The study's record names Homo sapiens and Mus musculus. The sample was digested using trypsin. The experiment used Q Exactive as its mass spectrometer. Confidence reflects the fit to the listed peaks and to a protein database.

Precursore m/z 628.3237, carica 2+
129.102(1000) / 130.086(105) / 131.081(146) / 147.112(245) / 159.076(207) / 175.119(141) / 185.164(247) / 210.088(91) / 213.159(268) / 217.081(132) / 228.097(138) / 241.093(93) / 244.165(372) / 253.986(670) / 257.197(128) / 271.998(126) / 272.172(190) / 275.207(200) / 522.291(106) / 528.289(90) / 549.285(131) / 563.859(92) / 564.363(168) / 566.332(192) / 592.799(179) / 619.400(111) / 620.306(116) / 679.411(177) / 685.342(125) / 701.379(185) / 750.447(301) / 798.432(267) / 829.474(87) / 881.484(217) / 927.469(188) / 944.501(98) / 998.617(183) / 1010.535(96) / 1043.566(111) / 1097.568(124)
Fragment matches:
y1 +K: 147.112
y2 +K: 275.207
y4 +YQ: 566.332
y5 +L: 679.411
y6 +A: 750.447
y7 +M: 881.484
y8 +E: 1010.535
y9 +S: 1097.568
y9(2+): 549.285
y10(2+) +S: 592.799
b2 +AS: 159.076
y1-H2O: 129.102
y1-NH3: 130.086
y2-H2O: 257.197
b3-H2O: 228.097
a2: 131.081
Sequence: ASSEMALYQKK
Confidence in the match: 99%
Competing matches: none
Modifications: none
Mass error: +4.0 ppm
Explained intensity: 46%
Backbone bonds with an ion: 9 of 10
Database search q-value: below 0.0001
Order not fixed by the main ion series: Y8-Q9
Probable second peptide in the scan: LVVDKPEQTVK [z=2] - b2 213.159, y6 701.379, y7 829.474, y8 944.501, y9 1043.566